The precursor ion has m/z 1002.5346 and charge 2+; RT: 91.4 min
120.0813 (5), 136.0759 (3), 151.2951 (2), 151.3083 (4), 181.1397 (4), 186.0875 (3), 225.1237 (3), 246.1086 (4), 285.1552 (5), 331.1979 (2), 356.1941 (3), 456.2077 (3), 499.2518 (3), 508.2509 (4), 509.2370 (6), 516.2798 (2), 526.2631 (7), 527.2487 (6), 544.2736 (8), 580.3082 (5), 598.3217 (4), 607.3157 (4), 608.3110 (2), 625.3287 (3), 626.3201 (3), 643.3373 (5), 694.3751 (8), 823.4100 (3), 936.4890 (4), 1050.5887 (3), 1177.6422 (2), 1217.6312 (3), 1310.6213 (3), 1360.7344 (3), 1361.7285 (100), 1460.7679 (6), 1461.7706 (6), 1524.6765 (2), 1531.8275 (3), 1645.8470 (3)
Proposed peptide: STGLNAVPSQILEGQWAAR[Label:13C(6)]
Certainty: 0.99
Competing matches: none in contention
Mods: a heavy SILAC label on R19 | Formula: C81[13C]6H140N26O28 | Monoisotopic mass: 2003.0532 Da | Error: +0.7 ppm | Backbone bonds with an ion: 10 of 18 | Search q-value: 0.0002 | Organism: Homo sapiens | Observed mass: 2003.055 Da
Matched peaks:
120.0813 5 none
136.0759 3 none
151.2951 2 none
151.3083 4 none
181.1397 4 y1
186.0875 3 internal NA
225.1237 3 none
246.1086 4 b3
285.1552 5 internal GLN
331.1979 2 none
356.1941 3 internal GLNA
456.2077 3 b5-NH3
499.2518 3 none
508.2509 4 none
509.2370 6 none
516.2798 2 y9-H2O(2+)
526.2631 7 b6-H2O
527.2487 6 b6-NH3
544.2736 8 b6
580.3082 5 y10-H2O(2+)
598.3217 4 none
607.3157 4 none
608.3110 2 none
625.3287 3 b7-H2O
626.3201 3 b7-NH3
643.3373 5 b7
694.3751 8 y6
823.4100 3 y7
936.4890 4 y8
1050.5887 3 none
1177.6422 2 y10
1217.6312 3 none
1310.6213 3 none
1360.7344 3 none
1361.7285 100 y12
1460.7679 6 y13
1461.7706 6 y13 iso1
1524.6765 2 none
1531.8275 3 y14
1645.8470 3 y15

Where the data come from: Organism: Homo sapiens. Gastric cancer cell lysates mixed with a heavy SILAC-labelled reference proteome, digested, peptides fractionated, and fractions analysed by LC-MS/MS on a Q Exactive. Experimental condition: strain: SNU-1; material: cells; health: stomach cancer; fraction: fraction 7. Proteins were digested with trypsin. Setup: Q Exactive, HCD.